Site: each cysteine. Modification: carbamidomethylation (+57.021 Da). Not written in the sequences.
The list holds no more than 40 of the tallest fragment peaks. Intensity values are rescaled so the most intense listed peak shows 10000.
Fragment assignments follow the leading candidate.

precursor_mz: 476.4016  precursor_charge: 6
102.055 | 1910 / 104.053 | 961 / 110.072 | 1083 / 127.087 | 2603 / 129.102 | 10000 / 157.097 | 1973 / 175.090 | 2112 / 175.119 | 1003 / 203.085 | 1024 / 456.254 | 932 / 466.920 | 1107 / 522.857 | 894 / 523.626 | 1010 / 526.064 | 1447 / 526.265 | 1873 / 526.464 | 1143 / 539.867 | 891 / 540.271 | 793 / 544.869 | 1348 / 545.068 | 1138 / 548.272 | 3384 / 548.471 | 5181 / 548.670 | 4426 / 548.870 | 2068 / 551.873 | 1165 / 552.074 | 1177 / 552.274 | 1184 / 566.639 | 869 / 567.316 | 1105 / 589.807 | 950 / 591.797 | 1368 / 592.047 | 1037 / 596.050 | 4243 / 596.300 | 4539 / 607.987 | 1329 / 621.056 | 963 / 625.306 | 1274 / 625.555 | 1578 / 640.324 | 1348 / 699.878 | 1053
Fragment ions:
| m/z | ion |
|---|---|
| 175.119 | y1+ +R |
| 567.316 | y10++ |
| 699.878 | y12++ +HQ |
| 466.920 | y12+++ |
| 640.324 | y18+++ |
| 157.097 | b2+ +GV |
| 129.102 | a2+ |
| 102.055 | E immonium |
| 104.053 | M immonium |
| 110.072 | H immonium |
Likeliest peptide: GVAMNPVEHPHGGGN[Deamidated]HQHIGHASTVRR
Estimated probability: 0.20
Next best: GVAMN[Deamidated]PVEHPHGGGNHQHIGHASTVRR (confidence 0.20)
The site of the modification is ambiguous.

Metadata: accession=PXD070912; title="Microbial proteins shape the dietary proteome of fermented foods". Sample conditions: material: tempeh; extract: SDS lysate, S-Trap tryptic peptides. The digesting enzyme was trypsin. The measurements used Orbitrap Exploris 480 as the mass spectrometer and HCD for fragmentation.